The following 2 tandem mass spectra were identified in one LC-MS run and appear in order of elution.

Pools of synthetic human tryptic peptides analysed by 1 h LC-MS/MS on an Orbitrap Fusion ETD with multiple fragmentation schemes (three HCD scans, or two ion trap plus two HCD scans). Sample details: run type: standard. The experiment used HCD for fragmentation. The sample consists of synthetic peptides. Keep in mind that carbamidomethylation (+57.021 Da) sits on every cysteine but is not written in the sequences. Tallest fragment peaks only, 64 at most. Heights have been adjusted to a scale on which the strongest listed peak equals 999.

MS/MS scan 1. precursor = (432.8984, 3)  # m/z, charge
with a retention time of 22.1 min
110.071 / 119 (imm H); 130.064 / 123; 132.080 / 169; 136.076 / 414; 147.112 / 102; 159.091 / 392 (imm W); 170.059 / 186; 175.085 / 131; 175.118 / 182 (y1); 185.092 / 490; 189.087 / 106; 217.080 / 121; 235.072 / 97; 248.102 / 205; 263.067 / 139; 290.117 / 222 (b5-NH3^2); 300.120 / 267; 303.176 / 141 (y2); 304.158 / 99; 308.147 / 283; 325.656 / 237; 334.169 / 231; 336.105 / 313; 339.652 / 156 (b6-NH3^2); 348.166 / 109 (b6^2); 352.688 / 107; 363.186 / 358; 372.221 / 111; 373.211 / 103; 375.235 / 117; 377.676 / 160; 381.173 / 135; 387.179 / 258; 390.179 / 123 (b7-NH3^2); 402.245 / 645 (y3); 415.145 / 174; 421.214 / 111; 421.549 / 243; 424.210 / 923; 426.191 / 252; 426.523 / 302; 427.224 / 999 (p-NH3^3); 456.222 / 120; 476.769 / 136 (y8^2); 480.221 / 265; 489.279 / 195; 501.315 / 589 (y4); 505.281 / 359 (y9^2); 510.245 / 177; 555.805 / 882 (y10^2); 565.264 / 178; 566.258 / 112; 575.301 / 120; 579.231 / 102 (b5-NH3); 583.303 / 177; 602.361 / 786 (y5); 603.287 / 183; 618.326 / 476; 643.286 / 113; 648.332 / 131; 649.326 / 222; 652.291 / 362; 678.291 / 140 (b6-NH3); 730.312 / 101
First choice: WTGHNVTVVQR
Certainty: 0.99
Lower-ranked matches: none found
Mods: none | Elemental formula: C57H89N19O16 | Monoisotopic mass: 1295.6735 Da | Bond coverage: 8 of 10 | Precursor neutral mass: 1295.673 Da

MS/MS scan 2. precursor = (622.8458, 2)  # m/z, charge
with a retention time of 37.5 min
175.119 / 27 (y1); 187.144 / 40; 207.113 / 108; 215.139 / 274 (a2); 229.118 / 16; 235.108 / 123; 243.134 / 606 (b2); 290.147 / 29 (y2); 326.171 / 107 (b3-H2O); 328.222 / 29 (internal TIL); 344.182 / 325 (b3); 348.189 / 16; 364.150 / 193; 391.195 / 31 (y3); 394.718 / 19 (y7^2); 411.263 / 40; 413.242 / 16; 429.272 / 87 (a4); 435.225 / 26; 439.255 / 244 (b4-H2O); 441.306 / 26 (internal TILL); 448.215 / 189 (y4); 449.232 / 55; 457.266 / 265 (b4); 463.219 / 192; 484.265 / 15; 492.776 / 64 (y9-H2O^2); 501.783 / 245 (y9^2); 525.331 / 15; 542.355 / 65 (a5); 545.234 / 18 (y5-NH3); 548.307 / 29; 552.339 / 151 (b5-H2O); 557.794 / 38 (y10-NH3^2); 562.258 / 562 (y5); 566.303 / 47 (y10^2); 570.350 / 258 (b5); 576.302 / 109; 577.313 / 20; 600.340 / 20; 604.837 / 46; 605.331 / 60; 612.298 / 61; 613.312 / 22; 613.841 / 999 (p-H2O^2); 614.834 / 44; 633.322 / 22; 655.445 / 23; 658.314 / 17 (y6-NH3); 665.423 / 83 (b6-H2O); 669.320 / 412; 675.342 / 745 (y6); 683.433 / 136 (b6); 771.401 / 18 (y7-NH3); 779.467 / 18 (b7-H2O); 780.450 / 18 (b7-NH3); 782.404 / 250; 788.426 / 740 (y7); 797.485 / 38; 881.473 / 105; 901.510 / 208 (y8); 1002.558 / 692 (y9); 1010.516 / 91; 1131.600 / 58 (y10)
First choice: IETILLNGTDR
Certainty: 0.99
Lower-ranked matches: none found
Mods: none | Elemental formula: C53H93N15O19 | Monoisotopic mass: 1243.6772 Da | Bond coverage: 10 of 10 | Precursor neutral mass: 1243.677 Da
Probable co-eluting peptide: SFEVLGYTNSK, charge 2, m/z 622.81; its peaks: 235.108 -> b2, 348.189 -> y3, 364.150 -> b3, 449.232 -> y4, 463.219 -> b4, 576.302 -> b5, 612.298 -> y5, 633.322 -> b6, 669.320 -> y6, 782.404 -> y7, 881.473 -> y8, 1010.516 -> y9